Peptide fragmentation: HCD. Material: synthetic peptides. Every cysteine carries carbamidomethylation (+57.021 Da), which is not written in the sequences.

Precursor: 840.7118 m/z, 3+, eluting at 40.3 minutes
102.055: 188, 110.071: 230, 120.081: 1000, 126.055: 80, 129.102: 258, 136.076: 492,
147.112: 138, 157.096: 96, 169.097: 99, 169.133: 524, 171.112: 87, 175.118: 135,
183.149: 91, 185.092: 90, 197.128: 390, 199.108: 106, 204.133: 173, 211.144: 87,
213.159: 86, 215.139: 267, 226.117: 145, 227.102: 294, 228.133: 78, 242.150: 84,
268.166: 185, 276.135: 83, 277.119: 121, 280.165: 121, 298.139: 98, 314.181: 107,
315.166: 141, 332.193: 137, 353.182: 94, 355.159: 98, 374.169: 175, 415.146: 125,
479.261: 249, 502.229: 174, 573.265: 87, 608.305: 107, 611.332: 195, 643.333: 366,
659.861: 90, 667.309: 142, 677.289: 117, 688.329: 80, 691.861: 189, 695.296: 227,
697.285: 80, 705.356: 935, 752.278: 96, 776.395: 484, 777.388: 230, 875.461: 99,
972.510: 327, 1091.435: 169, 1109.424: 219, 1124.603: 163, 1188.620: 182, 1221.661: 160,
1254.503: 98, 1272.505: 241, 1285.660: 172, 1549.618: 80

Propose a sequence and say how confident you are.
1. EIDAEHPSDDYFEPVAPEFQGK: 0.99

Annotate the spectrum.
147.11 y1 | 204.13 y2 | 332.19 y3 | 479.26 y4 | 608.31 y5 | 705.36 y6 | 353.18 y6++ | 776.40 y7 | 875.46 y8 | 972.51 y9 | 695.30 b6 | 1109.42 b10 | 1272.51 b11 | 129.10 y1-H2O | 314.18 y3-H2O | 315.17 y3-NH3 | 688.33 y6-NH3 | 677.29 b6-H2O | 1091.44 b10-H2O | 1254.50 b11-H2O | 102.06 a1 | 215.14 a2 | 157.10 internal-PS-CO | 169.10 internal-AP | 169.13 internal-PV-CO | 171.11 internal-VA | 185.09 internal-PS | 197.13 internal-PV | 199.11 internal-EP-CO | 227.10 internal-EP | 268.17 internal-PVA | 276.14 internal-FQ | 277.12 internal-FE | 298.14 internal-APE | 374.17 internal-FEP | 415.15 internal-PSDD | 502.23 internal-PEFQ | 110.07 imm H | 120.08 imm F | 136.08 imm Y

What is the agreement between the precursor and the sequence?
Error +0.3 ppm vs. calculated m/z 840.7116.

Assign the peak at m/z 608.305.
m/z 608.305 corresponds to y5, i.e. the last 5 residues (EFQGK), charge 1+.

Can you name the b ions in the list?
b6, b10 and b11.

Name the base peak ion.
mz=120.081; ion=imm F; description=the immonium ion of phenylalanine